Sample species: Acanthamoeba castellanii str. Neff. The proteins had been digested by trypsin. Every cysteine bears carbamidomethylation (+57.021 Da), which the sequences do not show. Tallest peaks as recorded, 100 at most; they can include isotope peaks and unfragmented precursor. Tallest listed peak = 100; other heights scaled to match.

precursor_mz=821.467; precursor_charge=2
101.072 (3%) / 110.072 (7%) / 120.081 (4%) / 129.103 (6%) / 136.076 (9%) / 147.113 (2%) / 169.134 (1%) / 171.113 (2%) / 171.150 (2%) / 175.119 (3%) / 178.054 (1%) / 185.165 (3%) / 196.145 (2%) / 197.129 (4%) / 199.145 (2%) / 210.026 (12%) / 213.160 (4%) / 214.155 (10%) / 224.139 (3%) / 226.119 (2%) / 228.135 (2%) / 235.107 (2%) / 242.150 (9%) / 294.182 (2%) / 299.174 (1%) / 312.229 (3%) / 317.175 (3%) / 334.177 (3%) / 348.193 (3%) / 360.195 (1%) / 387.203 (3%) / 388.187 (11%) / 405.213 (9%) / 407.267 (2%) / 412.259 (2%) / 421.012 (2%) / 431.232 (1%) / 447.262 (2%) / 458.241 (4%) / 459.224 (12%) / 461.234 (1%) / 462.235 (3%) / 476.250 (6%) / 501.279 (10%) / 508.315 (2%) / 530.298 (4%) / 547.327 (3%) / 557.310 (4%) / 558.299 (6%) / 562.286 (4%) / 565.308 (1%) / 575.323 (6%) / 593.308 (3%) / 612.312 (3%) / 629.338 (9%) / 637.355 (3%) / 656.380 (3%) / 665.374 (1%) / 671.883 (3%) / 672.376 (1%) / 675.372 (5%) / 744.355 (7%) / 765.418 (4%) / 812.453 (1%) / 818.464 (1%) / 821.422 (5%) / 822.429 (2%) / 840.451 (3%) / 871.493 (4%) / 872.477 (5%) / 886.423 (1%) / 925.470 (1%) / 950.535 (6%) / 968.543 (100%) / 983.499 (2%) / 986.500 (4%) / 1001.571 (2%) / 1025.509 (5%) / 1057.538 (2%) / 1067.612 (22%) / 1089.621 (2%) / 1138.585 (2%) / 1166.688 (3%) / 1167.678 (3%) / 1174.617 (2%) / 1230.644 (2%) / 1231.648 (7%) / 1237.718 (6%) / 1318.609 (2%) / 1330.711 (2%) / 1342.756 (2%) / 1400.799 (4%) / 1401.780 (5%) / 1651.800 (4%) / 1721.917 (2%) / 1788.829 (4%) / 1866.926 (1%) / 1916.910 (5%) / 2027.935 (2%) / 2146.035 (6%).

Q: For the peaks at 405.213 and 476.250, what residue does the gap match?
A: Delta = 71.037; match: alanine (A) (residue mass 71.037).

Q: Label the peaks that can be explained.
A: 147.113 y1 +K, 461.234 y4 +EQG, 562.286 y5 +T, 675.372 y6 +L, 871.493 y8 +PV, 968.543 y9 +P, 1067.612 y10 +V, 1166.688 y11 +V, 1237.718 y12 +A, 1400.799 y13 +Y, 242.150 b2 +QL, 405.213 b3 +Y, 476.250 b4 +A, 575.323 b5 +V, 129.103 y1-H2O, 224.139 b2-H2O, 387.203 b3-H2O, 388.187 b3-NH3, 458.241 b4-H2O, 459.224 b4-NH3, 557.310 b5-H2O, 558.299 b5-NH3, 656.380 b6-H2O, 950.535 b9-NH3, 101.072 a1, 214.155 a2, 547.327 a5, 812.453 precursor-H2O++, 169.134 VP-CO internal, 171.113 AV internal, 171.150 VV-CO internal, 185.165 VL-CO internal, 197.129 VP internal, 199.145 VV internal, 213.160 VL internal, 235.107 YA internal, 294.182 VPP internal, 334.177 YAV internal, 348.193 LYA internal, 407.267 PPVL internal, 447.262 LYAV internal, 508.315 PPVLT internal, 637.355 PPVLTE internal, 136.076 imm(Y)

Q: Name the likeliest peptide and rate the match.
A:
#1 QLYAVVPPVLTEQGK - 99%

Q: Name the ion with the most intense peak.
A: That's y9 at m/z 968.543, in other words the last 9 residues (PPVLTEQGK), charge 1+.